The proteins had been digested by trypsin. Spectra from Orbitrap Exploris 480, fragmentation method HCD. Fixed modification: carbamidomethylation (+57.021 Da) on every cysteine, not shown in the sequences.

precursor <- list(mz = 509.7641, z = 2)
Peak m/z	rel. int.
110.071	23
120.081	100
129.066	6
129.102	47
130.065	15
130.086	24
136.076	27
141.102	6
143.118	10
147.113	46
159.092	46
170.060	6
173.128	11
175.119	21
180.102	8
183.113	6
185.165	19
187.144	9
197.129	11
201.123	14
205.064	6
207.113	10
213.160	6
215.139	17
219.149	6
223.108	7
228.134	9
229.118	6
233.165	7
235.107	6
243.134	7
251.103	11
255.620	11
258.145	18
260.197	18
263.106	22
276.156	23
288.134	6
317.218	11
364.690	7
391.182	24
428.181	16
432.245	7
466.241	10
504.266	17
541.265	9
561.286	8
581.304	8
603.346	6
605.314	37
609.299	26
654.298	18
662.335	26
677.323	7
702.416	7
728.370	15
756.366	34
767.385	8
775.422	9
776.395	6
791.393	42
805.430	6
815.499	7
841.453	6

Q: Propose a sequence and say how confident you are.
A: GGIWTIDEK
Match confidence: very strong, 99%

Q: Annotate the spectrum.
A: y1-18 = 129.102; y1-17 = 130.086; y1 = 147.113; imm(W) = 159.092; b3 = 228.134; y2-18 = 258.145; y2 = 276.156; y3 = 391.182; y4 = 504.266; y5 = 605.314; y6 = 791.393

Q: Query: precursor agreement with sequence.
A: Referenced to the computed m/z of 509.7638, the error is +0.5 ppm.

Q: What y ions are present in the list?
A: y1, y2, y3, y4, y5 and y6.

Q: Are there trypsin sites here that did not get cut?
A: The peptide contains none.

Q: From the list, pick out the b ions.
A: b3.